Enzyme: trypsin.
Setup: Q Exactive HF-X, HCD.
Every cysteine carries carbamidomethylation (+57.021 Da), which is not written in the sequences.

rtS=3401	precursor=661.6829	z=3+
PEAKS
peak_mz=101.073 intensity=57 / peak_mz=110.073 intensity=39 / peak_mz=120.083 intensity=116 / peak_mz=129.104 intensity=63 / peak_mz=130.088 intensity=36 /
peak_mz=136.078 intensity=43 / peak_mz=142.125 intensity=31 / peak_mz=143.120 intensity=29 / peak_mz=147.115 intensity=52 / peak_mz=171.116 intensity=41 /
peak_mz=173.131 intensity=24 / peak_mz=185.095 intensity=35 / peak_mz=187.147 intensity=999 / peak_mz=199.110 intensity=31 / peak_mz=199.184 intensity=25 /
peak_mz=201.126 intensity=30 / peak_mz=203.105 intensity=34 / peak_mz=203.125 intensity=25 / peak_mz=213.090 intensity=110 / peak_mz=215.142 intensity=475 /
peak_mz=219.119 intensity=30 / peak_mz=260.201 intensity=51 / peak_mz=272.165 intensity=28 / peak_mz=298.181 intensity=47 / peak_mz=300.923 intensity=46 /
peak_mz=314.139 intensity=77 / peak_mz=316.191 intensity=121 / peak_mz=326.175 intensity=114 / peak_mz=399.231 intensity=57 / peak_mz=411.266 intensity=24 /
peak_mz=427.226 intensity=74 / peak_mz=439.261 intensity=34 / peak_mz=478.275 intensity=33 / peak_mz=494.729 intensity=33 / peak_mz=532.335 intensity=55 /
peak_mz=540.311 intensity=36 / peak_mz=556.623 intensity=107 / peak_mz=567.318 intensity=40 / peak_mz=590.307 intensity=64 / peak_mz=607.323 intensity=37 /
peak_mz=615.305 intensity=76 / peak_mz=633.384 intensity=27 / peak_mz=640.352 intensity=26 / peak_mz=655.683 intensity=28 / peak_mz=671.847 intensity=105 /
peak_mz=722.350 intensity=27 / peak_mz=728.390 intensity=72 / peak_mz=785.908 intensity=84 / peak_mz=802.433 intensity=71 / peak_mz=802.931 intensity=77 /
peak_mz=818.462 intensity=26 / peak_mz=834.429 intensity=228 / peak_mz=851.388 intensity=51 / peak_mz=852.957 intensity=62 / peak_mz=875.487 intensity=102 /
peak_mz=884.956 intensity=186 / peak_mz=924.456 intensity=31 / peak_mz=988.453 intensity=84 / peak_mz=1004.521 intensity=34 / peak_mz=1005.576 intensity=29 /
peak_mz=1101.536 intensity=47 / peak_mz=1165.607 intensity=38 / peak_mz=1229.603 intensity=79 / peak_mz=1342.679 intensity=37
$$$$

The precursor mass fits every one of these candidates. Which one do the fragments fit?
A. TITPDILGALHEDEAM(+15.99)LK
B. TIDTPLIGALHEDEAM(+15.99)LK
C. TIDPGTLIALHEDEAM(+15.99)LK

Answer: A, TITPDILGALHEDEAM(+15.99)LK. Matching b and y ions: 19 for A, 16 for B and 12 for C.

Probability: 99%
Labelled peaks: imm(H) = 110.073, y1-H2O = 129.104, y1-NH3 = 130.088, int LG-CO = 143.120, y1 = 147.115, int LG = 171.116, int PD-CO = 185.095, a2 = 187.147, int TP = 199.110, int PD = 213.090, b2 = 215.142, y2 = 260.201, b3-H2O = 298.181, int TPD = 314.139, b3 = 316.191, int PDI = 326.175, int DILG = 399.231, int ITPD = 427.226, int PDIL = 439.261, y4 = 478.275, y8(2+) = 494.729, y15(3+) = 556.623, int PDILGA = 567.318, y16(3+) = 590.307, y5 = 607.323, y11(2+) = 615.305, p-CH4SO(3+) = 640.352, p-H2O(3+) = 655.683, y12(2+) = 671.847, y6 = 722.350, y13(2+) = 728.390, y14(2+) = 785.908, y15-CH4SO(2+) = 802.433, y15-CH4SO(2+) iso1 = 802.931, y15(2+) = 834.429, y7 = 851.388, y16-CH4SO(2+) = 852.957, y16(2+) = 884.956, y8-CH4SO = 924.456, y8 = 988.453, y9 = 1101.536, y11-CH4SO = 1165.607, y11 = 1229.603, y12 = 1342.679